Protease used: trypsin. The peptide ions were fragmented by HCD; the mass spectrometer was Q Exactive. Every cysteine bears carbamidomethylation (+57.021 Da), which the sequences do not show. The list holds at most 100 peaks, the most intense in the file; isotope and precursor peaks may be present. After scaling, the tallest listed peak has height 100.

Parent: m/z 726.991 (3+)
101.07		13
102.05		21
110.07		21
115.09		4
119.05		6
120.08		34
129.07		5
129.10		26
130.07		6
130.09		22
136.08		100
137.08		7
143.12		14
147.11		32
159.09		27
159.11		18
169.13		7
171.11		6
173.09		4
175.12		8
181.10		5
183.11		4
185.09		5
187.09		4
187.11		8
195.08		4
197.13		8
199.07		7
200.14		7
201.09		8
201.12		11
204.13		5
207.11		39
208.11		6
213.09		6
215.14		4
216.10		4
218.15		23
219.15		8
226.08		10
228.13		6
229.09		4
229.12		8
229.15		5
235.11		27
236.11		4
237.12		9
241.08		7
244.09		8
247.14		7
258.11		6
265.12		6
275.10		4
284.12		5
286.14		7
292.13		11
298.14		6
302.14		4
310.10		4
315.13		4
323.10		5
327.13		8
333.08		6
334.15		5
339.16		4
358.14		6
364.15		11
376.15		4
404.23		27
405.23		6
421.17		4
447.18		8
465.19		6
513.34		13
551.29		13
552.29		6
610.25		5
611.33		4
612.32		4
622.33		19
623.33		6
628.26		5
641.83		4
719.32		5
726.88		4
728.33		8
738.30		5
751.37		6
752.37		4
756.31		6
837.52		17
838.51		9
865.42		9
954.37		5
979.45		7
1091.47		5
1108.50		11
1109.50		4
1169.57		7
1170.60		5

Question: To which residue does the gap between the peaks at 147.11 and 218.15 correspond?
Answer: Difference 71.04, in line with alanine (A) (residue mass 71.04).

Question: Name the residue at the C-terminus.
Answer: Residue: lysine (K).

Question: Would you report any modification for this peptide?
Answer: Modifications to report: none.

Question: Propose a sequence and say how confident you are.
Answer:
- YAETYQESVENNEAFWAK (confidence 99%)

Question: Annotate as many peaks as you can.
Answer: imm Y at 136.08; a2 at 207.11; imm F at 120.08; y1 at 147.11; b2 at 235.11; imm W at 159.09; y3 at 404.23; y1-H2O at 129.10; y2 at 218.15; y1-NH3 at 130.09; imm E at 102.05; y5 at 622.33; internal-SV-CO at 159.11; y4 at 551.29; imm Q at 101.07; internal-YQ at 292.13; y2-NH3 at 201.12; b3 at 364.15; y9 at 1108.50; internal-EN-H2O at 226.08; internal-TY-CO at 237.12; y7 at 865.42; internal-SV at 187.11; internal-EN at 244.09; b4-H2O at 447.18; internal-VE at 229.12; internal-AE at 201.09; y8 at 979.45; y2-H2O at 200.14; imm Y iso1 at 137.08; y4 iso1 at 552.29; b4 at 465.19; y3 iso1 at 405.23; y6 at 751.37; internal-TY at 265.12; y5 iso1 at 623.33; b6 at 756.31; internal-QE at 258.11; a2 iso1 at 208.11; b5-H2O at 610.25; b5 at 628.26; b8-H2O at 954.37; y9-NH3 at 1091.47; internal-FW at 334.15; b6-H2O at 738.30; y6 iso1 at 752.37; internal-AE-CO at 173.09; internal-EN-CO at 216.10; y9 iso1 at 1109.50; internal-YQE at 421.17; internal-NEA at 315.13; b2 iso1 at 236.11